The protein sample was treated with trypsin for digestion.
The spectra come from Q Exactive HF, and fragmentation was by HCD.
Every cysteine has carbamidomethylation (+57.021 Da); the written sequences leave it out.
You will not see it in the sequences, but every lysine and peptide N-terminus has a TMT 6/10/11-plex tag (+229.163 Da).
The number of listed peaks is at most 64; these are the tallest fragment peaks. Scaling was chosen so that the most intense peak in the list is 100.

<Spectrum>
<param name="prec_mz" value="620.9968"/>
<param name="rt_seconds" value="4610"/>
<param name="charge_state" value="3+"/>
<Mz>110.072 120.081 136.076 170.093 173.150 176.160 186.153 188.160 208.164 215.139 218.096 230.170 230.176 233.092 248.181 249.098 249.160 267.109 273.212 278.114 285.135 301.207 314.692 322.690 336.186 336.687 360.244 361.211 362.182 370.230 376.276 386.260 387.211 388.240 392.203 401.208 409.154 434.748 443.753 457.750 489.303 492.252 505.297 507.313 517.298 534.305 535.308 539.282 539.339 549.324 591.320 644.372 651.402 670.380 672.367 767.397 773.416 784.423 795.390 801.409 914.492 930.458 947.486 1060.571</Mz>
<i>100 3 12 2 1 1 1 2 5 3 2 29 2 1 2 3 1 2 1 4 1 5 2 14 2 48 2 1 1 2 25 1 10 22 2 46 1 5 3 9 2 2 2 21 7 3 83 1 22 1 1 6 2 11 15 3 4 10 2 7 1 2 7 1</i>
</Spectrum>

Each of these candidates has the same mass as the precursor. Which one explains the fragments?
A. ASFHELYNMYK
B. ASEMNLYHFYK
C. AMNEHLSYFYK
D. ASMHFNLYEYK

ASFHELYNMYK, labeled A. Counting the matched b and y ions gives 16 for A, 4 for B, 3 for C and 4 for D.

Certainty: 99%
Matched peaks: 110.072 = immonium H; 535.308 = b3; 336.687 = b4++; 401.208 = b5++; 230.170 = intact tag; 376.276 = y1; 539.339 = y2; 388.240 = b2; 507.313 = a3; 672.367 = b4; 136.076 = immonium Y; 670.380 = y3; 784.423 = y4; 457.750 = b6++; 517.298 = b3-H2O; 947.486 = y5; 801.409 = b5; 644.372 = a4; 301.207 = b1; 278.114 = YN internal; 773.416 = a5; 767.397 = y4-NH3; 120.081 = immonium F; 249.098 = HE-H2O internal; 360.244 = a2; 267.109 = HE internal; 370.230 = b2-H2O; 392.203 = b5-H2O++; 930.458 = y5-NH3; 1060.571 = y6; 409.154 = YNM internal; 285.135 = FH internal; 539.282 = b7++; 273.212 = a1; 914.492 = b6